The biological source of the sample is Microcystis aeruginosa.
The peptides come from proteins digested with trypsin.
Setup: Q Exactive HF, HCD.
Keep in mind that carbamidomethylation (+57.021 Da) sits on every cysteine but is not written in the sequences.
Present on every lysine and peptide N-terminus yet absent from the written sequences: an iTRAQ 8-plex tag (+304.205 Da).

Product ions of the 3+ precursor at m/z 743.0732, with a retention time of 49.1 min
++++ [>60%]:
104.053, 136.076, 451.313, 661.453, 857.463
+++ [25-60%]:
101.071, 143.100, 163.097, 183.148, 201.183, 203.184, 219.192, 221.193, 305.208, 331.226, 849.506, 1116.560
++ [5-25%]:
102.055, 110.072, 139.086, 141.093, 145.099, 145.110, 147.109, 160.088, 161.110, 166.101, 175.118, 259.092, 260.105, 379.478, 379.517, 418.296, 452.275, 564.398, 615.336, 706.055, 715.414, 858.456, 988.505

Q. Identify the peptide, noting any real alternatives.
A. FYEIMQVYGMPLK
Reliability: firm

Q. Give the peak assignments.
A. Q immonium (101.071), E immonium (102.055), M immonium (104.053), Y immonium (136.076), int. MQ (260.105), intact tag (305.208), y3²⁺ (331.226), y1 (451.313), b1 (452.275), y2 (564.398), b2 (615.336), y3 (661.453), y5 (849.506), b4 (857.463), b5 (988.505), b6 (1116.560)

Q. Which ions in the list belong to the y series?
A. y1, y2, y3 and y5.